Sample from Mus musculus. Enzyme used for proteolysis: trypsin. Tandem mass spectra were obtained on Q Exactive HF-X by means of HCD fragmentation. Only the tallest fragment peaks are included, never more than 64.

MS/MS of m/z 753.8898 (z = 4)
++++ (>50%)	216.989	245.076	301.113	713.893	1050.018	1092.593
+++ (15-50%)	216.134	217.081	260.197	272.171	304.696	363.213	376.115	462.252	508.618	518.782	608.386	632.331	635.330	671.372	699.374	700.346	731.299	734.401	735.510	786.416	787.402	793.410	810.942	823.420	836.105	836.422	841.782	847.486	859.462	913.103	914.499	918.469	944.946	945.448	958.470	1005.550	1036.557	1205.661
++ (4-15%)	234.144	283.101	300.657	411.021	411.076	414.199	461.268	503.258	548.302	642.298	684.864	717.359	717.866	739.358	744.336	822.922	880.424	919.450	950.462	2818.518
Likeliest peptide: SRGTTPVSKPLEDIEARPDMQLESDLK
P(correct): 90%
Modified residues: none | Elemental formula: C127H214N36O46S | Backbone bonds with an ion: 10 of 26 | Organism: Mus musculus
Peak assignments: 260.197 (y(2)), 300.657 (b(6)²⁺), 462.252 (y(4)), 503.258 (b(5)), 684.864 (b(13)²⁺), 699.374 (b(7)), 700.346 (y(18)³⁺), 786.416 (b(8)), 822.922 (y(14)²⁺), 823.420 (y(14)²⁺ M+1), 880.424 (y(15)²⁺), 914.499 (b(9)), 918.469 (b(25)³⁺), 944.946 (y(16)²⁺), 945.448 (y(16)²⁺ M+1), 1050.018 (y(18)²⁺)